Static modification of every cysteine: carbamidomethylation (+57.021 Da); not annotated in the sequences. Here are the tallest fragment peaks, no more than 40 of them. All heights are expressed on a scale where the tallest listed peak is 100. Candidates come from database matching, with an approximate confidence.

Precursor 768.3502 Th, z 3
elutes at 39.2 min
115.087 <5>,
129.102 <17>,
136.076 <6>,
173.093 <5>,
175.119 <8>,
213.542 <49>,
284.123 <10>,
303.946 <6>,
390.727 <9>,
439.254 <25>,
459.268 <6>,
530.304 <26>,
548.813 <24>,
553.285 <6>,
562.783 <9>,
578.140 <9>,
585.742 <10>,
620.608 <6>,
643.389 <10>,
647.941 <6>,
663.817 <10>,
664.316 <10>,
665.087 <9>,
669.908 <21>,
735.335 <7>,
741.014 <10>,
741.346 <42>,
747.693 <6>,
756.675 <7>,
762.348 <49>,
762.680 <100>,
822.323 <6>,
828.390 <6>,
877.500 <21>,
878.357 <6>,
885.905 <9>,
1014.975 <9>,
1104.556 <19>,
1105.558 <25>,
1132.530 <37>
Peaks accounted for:
175.119,y1+ +R
459.268,y4+ +NIG
530.304,y5+ +A
643.389,y6+ +I
390.727,y7++ +H
877.500,y8+ +P
439.254,y8++
562.783,y10++ +CS
663.817,y12++ +SD
828.390,y15++ +ETV
885.905,y16++ +D
878.357,b7+
822.323,b14-NH3++
762.348,p-H2O+++
762.680,p-NH3+++
664.316,y12++ 13C
Suggested sequence: QM[Oxidation]EKDETVSDCSPHIANIGR
Chance of being right: 0.99
Lower-ranked matches: nothing close
Modifications: oxidation on M2 | Error: -1.3 ppm | Intensity explained: 47% | Observed mass: 2302.029 Da | Order not fixed by the main ion series: Q1-K4, E6-T7, S9-D10, C11-S12, N17-G19

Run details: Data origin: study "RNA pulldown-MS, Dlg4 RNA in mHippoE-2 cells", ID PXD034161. The sample is from Mus musculus. The sample: strain: mHippoE-2; material: hippocampal cell line lysate; extract: RNA pulldown, streptavidin-agarose, biotin elution. The protease used was trypsin. Instrument | Q Exactive HF.